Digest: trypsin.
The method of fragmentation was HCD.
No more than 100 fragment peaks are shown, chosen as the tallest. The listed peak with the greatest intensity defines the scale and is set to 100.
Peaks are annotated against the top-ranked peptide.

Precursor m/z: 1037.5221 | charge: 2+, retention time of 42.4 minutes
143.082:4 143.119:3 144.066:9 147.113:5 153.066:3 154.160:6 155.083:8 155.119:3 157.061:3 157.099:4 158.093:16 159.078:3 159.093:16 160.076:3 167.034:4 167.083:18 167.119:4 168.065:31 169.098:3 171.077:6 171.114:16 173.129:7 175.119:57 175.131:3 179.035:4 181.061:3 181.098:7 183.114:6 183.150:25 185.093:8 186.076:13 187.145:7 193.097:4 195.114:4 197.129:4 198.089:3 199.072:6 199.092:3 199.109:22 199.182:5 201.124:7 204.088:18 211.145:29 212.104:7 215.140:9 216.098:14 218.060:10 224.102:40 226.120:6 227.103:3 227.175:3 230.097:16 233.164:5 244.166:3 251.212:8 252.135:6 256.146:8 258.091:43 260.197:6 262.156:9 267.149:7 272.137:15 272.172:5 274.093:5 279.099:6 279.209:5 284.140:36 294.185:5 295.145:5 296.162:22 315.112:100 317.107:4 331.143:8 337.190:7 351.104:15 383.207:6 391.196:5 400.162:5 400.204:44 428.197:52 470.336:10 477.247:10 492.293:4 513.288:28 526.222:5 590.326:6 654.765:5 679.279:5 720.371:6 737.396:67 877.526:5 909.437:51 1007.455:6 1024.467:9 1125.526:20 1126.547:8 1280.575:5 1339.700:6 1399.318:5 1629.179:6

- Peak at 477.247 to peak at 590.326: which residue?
  gap=113.079; residue=leucine or isoleucine (L/I); residue mass=113.084

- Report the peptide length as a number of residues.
  Residues: 19.

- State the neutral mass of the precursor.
  2073.030 Da, from (m/z − 1.00728) × 2.

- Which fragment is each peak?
  175.119 [y1], 477.247 [y4], 590.326 [y5], 737.396 [y6], 909.437 [y8], 1024.467 [y9], 1125.526 [y10], 211.145 [b2], 428.197 [b4], 158.093 [y1-NH3], 272.137 [y2-NH3], 720.371 [y6-NH3], 1007.455 [y9-NH3], 183.150 [a2], 400.204 [a4], 296.162 [PPT internal], 315.112 [PC[Carbamidomethyl]G internal], 331.143 [C[Carbamidomethyl]GL internal]

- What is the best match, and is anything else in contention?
  IPC[Carbamidomethyl]GLPPTITN[Deamidated]GDFISTNR (prob. 99%)

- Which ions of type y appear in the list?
  y1, y4, y5, y6, y8, y9 and y10.